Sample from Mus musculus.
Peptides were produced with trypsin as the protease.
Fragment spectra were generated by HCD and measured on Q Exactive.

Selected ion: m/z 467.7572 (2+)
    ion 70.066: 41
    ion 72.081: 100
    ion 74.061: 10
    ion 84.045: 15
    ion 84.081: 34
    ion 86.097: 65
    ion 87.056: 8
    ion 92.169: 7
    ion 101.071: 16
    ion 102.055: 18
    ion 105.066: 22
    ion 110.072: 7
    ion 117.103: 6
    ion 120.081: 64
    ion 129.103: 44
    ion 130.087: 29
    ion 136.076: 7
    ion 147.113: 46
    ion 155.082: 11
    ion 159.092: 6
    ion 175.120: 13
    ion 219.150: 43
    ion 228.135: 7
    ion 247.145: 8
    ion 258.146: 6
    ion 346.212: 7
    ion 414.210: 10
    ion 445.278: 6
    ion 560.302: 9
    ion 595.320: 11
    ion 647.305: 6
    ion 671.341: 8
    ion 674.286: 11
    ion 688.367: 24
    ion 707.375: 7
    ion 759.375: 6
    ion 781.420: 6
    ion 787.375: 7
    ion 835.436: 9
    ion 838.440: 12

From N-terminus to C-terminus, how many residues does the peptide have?
Residue count: 8.

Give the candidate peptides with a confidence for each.
1. VFQDVAQK (0.99)

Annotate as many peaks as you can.
72.081 is immonium V | 84.045 is immonium Q-NH3 | 84.081 is immonium K-NH3 | 101.071 is immonium Q | 120.081 is immonium F | 129.103 is y1-H2O+ | 130.087 is y1-NH3+ | 147.113 is y1+ | 219.150 is a2+ | 247.145 is b2+ | 258.146 is y2-NH3+ | 346.212 is y3+ | 445.278 is y4+ | 560.302 is y5+ | 671.341 is y6-NH3+ | 688.367 is y6+ | 835.436 is y7+

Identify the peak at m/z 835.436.
m/z 835.436, ion y7+, the last 7 residues (FQDVAQK), charge 1+.